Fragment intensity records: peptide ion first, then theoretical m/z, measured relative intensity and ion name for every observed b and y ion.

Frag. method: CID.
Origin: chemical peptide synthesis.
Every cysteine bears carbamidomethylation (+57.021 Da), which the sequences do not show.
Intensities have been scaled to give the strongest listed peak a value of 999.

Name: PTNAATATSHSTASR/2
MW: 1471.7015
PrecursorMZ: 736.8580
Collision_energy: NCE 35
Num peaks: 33
262.151 15 y2+
313.151 106 b3+
333.188 61 y3+
384.188 136 b4+
423.707 30 y8++
434.236 121 y4+
455.225 61 b5+
459.225 15 y9++
476.728 15 b10++
509.749 15 y10++
520.244 30 b11++
521.268 303 y5+
556.273 61 b6+
570.768 30 b12++
627.310 76 b7+
637.808 348 y13++
649.802 45 b14++
658.327 303 y6+
688.332 363 y14++
728.357 999 b8+
745.359 424 y7+
815.389 15 b9+
846.406 620 y8+
917.444 484 y9+
952.448 182 b10+
1018.491 833 y10+
1039.480 76 b11+
1089.528 484 y11+
1140.528 61 b12+
1160.565 151 y12+
1211.565 45 b13+
1274.608 45 y13+
1298.597 61 b14+

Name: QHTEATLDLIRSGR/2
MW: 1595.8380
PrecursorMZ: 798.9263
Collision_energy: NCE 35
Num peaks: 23
319.172 49 y3+
475.274 25 y4+
496.215 25 b4+
551.322 123 y10++
567.252 25 b5+
588.358 12 y5+
615.844 25 y11++
639.844 12 b11++
666.367 111 y12++
668.300 49 b6+
683.360 62 b12++
701.442 691 y6+
734.897 62 y13++
781.384 999 b7+
816.469 37 y7+
896.411 123 b8+
929.553 25 y8+
1030.600 37 y9+
1101.637 86 y10+
1122.579 25 b10+
1278.680 25 b11+
1331.728 25 y12+
1422.734 37 b13+

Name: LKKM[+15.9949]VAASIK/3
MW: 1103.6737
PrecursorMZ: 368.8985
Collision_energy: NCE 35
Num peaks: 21
130.602 158 y2++
147.113 158 y1+
185.644 105 b3++
242.186 105 b2+
245.155 26 y5++
259.162 53 b4++
260.197 53 y2+
294.689 158 y6++
308.696 79 b5++
344.215 210 b6++
379.733 105 b7++
418.266 552 y4+
423.249 237 b8++
432.255 473 y8++
479.791 184 b9++
489.303 421 y5+
496.302 999 y9++
517.317 53 b4+
588.372 105 y6+
735.407 53 y7+
845.491 53 b8+

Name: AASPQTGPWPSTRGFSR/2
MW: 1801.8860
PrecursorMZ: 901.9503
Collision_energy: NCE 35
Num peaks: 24
327.166 91 b4+
409.219 45 y3+
454.241 45 y8++
466.241 363 y4+
556.273 91 b6+
595.807 91 y10++
622.342 91 y5+
624.318 318 y11++
674.841 318 y12++
723.390 91 y6+
738.871 91 y13++
771.378 136 b15++
787.397 999 y14++
810.422 45 y7+
814.894 136 b16++
830.913 409 y15++
866.432 318 y16++
907.474 91 y8+
1190.607 45 y10+
1247.628 91 y11+
1337.660 227 b13+
1348.676 45 y12+
1541.750 91 b15+
1628.782 227 b16+